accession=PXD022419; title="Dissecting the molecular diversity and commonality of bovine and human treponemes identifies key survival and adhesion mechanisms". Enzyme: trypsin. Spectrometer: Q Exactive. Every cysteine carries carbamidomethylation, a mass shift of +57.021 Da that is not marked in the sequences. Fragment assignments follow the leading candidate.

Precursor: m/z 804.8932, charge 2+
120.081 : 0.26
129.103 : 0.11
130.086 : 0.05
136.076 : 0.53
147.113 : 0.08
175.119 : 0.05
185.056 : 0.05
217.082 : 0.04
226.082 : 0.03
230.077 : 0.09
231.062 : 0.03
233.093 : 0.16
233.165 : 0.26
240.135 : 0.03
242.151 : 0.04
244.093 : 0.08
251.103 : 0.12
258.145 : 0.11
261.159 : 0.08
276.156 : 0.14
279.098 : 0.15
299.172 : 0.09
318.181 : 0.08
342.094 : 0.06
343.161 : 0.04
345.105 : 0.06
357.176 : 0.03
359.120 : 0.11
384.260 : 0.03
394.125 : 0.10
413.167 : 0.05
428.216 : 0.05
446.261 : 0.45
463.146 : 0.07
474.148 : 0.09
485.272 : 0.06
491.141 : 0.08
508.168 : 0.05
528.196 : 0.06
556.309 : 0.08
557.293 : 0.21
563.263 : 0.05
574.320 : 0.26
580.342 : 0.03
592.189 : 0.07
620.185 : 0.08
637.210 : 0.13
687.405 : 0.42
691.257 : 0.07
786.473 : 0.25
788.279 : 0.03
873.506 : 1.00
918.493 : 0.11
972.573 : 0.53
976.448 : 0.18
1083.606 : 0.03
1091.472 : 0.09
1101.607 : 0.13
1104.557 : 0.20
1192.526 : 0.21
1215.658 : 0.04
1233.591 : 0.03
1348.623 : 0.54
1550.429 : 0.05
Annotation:
  873.506 y8
  972.573 y9
  136.076 Y immonium
  446.261 y4
  687.405 y6
  574.320 y5
  786.473 y7
  557.293 y5-NH3
  279.098 b2
  276.156 y2
  1101.607 y10
  637.210 b5
  251.103 a2
  359.120 internal DNE
  258.145 y2-H2O
  129.103 y1-H2O
  394.125 b3
  230.077 internal DN
  299.172 internal IQG
  474.148 internal DDNE
  620.185 b5-NH3
  147.113 y1
  556.309 y5-H2O
  244.093 internal NE
  491.141 b4-NH3
  345.105 internal DDN
  428.216 internal QGIE
  130.086 y1-NH3
  508.168 b4
  242.151 internal IQ
  343.161 internal NEV
  1215.658 y11
  1083.606 y10-H2O
  231.062 internal DD
  226.082 internal NE-H2O
First choice: YDDNEVSVIQGIEK - 0.99
Mods: none; Error: +2.5 ppm; Share of listed intensity explained: 66%; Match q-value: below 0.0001; Precursor neutral mass: 1607.772 Da; Order not shown by the fragments: Y1-D2, G11-I12